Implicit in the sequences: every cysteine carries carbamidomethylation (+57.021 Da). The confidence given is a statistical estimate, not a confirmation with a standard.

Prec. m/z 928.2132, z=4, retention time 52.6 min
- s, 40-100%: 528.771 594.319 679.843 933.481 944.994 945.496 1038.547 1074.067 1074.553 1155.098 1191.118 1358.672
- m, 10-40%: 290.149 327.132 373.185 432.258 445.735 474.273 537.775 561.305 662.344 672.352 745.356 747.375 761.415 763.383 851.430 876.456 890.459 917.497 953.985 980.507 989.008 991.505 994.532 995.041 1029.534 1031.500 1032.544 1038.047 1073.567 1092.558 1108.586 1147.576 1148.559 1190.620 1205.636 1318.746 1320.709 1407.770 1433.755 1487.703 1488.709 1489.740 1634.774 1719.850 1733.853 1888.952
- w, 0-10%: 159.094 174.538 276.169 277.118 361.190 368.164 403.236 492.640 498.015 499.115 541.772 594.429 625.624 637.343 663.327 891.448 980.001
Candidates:
  RLFNMVETTILDGTQWAVFEPNDVGLW[+15.9949]EGVTR [leaning]
Observed mass: 3708.824 Da
Assigned peaks:
- 276.169: y2
- 432.258: y4
- 561.305: y5
- 763.383: y6
- 876.456: y7
- 933.481: y8
- 1032.544: y9
- 1147.576: y10
- 1358.672: y12
- 679.843: y12++
- 1487.703: y13
- 1634.774: y14
- 1733.853: y15
- 662.344: b5
- 761.415: b6
- 890.459: b7
- 445.735: b7++
- 991.505: b8
- 1092.558: b9
- 1205.636: b10
- 1433.755: b12
- 1719.850: b15
- 989.008: b17++
- 1038.547: b18++
- 745.356: y6-H2O
- 373.185: y6-H2O++
- 1074.553: b9-H2O
- 537.775: b9-H2O++
- 594.319: b10-H2O++
- 851.430: b15-H2O++
- 1888.952: b16-NH3
- 980.001: b17-H2O++
- 1029.534: b18-H2O++
- 277.118: int FE
- 327.132: int PND
- 159.094: immonium W
- 980.507: b17-H2O++ M+1
- 1488.709: y13 M+1

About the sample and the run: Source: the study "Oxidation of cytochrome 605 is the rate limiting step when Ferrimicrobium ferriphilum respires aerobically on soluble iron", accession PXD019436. Origin (species): Ferrimicrobium acidiphilum DSM 19497. Sample conditions: strain: DSM 19497; material: cells. Digest: trypsin. Fragment spectra were generated by HCD and measured on Orbitrap Fusion.